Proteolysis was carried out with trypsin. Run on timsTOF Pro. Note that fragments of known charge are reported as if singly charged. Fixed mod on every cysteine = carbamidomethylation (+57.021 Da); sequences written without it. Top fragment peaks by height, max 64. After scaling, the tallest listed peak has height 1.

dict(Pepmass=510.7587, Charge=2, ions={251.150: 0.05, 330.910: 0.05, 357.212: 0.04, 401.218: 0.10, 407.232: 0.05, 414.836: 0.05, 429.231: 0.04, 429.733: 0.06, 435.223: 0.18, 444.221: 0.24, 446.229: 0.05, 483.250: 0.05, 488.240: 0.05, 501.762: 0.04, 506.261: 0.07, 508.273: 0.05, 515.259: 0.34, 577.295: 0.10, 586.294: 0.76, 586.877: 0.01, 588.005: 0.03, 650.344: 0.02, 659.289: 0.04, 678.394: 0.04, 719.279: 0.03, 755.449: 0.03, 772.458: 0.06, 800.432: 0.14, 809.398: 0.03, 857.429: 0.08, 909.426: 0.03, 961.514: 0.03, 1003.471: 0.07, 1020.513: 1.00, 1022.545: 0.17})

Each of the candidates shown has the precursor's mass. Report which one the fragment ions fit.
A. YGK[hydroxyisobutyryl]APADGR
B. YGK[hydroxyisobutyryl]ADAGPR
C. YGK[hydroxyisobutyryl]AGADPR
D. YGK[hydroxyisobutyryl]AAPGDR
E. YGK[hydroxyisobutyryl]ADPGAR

D, peptide YGK[hydroxyisobutyryl]AAPGDR.

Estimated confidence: very likely, 90%
What each peak is:
parent: 1020.513
y6: 586.294
y5: 515.259
y4: 444.221
b3: 435.223
y7: 800.432
b5: 577.295
b4: 506.261
a3: 407.232
y8(2+): 429.231
parent-18(2+): 501.762
internal-K[hydroxyisobutyryl]AA: 357.212